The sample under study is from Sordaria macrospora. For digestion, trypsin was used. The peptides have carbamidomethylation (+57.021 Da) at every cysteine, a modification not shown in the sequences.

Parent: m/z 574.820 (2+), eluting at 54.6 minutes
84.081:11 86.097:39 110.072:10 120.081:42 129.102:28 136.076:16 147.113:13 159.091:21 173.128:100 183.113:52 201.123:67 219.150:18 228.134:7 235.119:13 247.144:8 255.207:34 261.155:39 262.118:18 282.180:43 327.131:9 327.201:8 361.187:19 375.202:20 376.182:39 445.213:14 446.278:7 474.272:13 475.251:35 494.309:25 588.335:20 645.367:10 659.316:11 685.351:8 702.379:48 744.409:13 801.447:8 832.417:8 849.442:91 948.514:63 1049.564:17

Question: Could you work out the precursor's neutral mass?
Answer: Result 1147.625 Da; calc: (m/z − 1.00728) × 2.

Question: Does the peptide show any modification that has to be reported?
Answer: No, nothing to report.

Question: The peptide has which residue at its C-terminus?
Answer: Lysine, symbol K.

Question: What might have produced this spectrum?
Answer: VTVFNLVDNK (99%)

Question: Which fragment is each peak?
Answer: a(2) = 173.128, y(7) = 849.442, b(2) = 201.123, y(8) = 948.514, b(2)-H2O = 183.113, y(6) = 702.379, b(3)-H2O = 282.180, imm(F) = 120.081, imm(L/I) = 86.097, y(3) = 376.182, y(2) = 261.155, y(4) = 475.251, y(1)-H2O = 129.102, y(5) = 588.335, internal FNL = 375.202, internal VFN = 361.187, internal FN = 262.118, internal VF-CO = 219.150, y(9) = 1049.564, internal VFNL = 474.272, y(1) = 147.113, imm(K-NH3) = 84.081, y(6)-NH3 = 685.351, y(7)-NH3 = 832.417, internal VF = 247.144, internal NLV = 327.201, internal NL = 228.134

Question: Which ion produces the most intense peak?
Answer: m/z 173.128: a(2), the first 2 residues (VT), charge 1+, minus CO.

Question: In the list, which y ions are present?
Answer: y1, y2, y3, y4, y5, y6, y7, y8 and y9.

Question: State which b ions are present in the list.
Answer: b2.